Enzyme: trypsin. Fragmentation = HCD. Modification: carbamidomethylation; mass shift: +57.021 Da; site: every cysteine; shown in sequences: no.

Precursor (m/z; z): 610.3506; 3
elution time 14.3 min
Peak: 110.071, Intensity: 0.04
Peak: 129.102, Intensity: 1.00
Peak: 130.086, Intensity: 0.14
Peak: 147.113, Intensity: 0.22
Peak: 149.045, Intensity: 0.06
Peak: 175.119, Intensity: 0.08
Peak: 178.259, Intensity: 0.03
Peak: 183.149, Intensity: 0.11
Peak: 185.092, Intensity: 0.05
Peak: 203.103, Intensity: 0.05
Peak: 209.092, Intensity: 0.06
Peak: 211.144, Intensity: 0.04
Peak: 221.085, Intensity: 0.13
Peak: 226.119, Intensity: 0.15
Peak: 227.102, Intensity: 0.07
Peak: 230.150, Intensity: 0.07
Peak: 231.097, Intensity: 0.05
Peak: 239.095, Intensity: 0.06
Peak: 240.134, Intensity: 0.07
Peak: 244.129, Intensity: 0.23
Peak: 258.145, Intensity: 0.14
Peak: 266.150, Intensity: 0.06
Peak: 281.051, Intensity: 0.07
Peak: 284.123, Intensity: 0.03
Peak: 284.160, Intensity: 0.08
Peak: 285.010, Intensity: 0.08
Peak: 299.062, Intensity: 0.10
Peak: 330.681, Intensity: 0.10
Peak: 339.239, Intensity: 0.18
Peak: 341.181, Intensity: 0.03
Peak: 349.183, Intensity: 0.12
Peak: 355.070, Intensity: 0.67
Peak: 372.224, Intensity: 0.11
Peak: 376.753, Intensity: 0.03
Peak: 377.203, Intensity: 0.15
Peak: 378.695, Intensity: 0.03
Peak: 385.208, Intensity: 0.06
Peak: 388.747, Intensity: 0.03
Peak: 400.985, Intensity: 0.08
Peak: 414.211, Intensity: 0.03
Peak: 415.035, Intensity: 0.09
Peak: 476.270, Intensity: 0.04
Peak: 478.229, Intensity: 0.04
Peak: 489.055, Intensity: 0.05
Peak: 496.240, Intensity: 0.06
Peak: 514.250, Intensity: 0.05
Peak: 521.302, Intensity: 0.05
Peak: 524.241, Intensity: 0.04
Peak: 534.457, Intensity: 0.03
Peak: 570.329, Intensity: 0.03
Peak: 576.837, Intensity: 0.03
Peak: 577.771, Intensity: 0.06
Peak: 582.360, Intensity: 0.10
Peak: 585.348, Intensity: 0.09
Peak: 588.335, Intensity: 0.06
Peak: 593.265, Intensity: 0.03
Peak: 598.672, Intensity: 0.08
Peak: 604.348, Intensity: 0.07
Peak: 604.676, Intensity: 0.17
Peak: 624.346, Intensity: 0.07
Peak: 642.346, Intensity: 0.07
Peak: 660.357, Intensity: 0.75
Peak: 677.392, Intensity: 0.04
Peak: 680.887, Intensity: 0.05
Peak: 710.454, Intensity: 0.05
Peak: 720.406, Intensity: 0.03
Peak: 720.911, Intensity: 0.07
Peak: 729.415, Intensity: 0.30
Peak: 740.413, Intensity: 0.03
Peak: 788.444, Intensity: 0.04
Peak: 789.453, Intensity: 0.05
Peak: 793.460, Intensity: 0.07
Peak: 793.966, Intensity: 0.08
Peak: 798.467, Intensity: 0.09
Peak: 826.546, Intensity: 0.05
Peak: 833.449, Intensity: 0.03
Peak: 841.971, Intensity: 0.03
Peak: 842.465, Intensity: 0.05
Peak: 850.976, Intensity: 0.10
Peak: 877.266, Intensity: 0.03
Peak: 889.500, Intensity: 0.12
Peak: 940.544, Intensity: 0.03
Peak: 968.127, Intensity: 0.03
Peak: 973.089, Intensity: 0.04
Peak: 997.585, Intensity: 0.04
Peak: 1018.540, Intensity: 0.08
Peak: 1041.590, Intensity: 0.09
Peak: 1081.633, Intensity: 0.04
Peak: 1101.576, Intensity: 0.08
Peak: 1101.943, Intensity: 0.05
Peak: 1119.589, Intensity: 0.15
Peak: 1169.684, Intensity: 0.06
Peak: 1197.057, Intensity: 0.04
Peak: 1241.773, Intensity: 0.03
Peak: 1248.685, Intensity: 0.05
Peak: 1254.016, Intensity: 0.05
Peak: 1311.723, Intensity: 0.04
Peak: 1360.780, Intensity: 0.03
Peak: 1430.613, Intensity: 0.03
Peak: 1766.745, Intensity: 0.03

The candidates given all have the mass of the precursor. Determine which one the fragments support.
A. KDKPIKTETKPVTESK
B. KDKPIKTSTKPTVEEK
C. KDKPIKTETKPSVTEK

C

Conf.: very high, 99%
Marked peaks: 129.102 y1-H2O, 660.357 y6, 729.415 y13++, 244.129 b2, 147.113 y1, 339.239 internal KPI, 604.676 p-NH3+++, 377.203 y3, 226.119 b2-H2O, 1119.589 y10, 130.086 y1-NH3, 258.145 y2-H2O, 889.500 y8, 372.224 b3, 183.149 internal PI-CO, 330.681 y6++, 582.360 b5, 850.976 y15++, 585.348 b10++, 1041.590 b9, 284.160 internal PSV, 1018.540 y9, 793.966 y14++ isotope, 1101.576 y10-H2O, 227.102 b2-NH3, 624.346 y11++, 230.150 internal KT, 642.346 y6-H2O, 793.460 y14++, 604.348 p-H2O+++, 385.208 internal PSVT, 1169.684 b10, 266.150 internal PSV-H2O, 231.097 internal TE, 514.250 internal PSVTE, 203.103 internal TE-CO, 710.454 b6, 842.465 y15-NH3++, 521.302 b9++, 185.092 internal PS, 680.887 y12++, 476.270 y4, 677.392 b12++, 211.144 internal PI, 788.444 y7, 341.181 internal DKP, 833.449 b15-NH3++, 576.837 b10-NH3++, 841.971 b15++, 1360.780 y12, 940.544 b8, 720.406 y13-H2O++